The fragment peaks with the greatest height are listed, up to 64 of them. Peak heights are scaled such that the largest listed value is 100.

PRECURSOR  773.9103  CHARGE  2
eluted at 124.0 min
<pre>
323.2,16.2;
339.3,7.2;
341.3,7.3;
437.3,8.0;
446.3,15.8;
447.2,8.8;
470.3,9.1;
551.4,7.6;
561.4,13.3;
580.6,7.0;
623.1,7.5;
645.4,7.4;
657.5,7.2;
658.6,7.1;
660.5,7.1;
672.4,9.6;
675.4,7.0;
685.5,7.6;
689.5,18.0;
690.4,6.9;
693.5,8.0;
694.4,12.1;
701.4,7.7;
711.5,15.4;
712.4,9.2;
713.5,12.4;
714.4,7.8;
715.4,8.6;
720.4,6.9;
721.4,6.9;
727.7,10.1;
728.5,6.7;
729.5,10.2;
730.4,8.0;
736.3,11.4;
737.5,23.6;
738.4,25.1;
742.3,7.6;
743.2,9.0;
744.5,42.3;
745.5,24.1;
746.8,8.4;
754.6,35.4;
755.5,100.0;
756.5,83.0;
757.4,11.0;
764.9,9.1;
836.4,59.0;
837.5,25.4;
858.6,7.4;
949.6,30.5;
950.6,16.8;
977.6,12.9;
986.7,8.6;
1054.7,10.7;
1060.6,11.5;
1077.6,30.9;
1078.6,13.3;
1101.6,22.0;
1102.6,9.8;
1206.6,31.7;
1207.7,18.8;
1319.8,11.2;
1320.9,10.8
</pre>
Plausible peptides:
* [Formyl]-AKLEQLFQDEVAK (70%)
* AK[Formyl]LEQLFQDEVAK (5%)
Too few site-determining ions to place the modification firmly.
Fragment annotation under the best match: 836.4 (y7), 1206.6 (y10), 1077.6 (y9), 949.6 (y8), 837.5 (y7 isotope), 1101.6 (b9), 1207.7 (y10 isotope), 689.5 (y6), 950.6 (y8 isotope), 323.2 (b3-H2O), 446.3 (y4), 711.5 (b6), 561.4 (y5), 1078.6 (y9 isotope), 694.4 (b6-NH3), 1060.6 (y9-NH3), 1319.8 (y11), 1320.9 (y11 isotope), 1102.6 (b9 isotope), 712.4 (b6 isotope), 470.3 (b4), 764.9 (parent-H2O++), 693.5 (b6-H2O), 551.4 (b9++), 858.6 (b7), 341.3 (b3), 660.5 (y11++), 690.4 (y6 isotope)

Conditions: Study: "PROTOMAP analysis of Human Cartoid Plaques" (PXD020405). This sample is of Homo sapiens origin. The sample: material: carotid atherosclerotic plaque tissue; clinical group: carotid atherosclerosis; method: SDS-PAGE in-gel tryptic digest, label-free LC-MS/MS; fraction: gel band 1. The sample was digested using trypsin. Acquired with CID fragmentation. Fragments were measured at unit resolution, so match them within 0.5 m/z.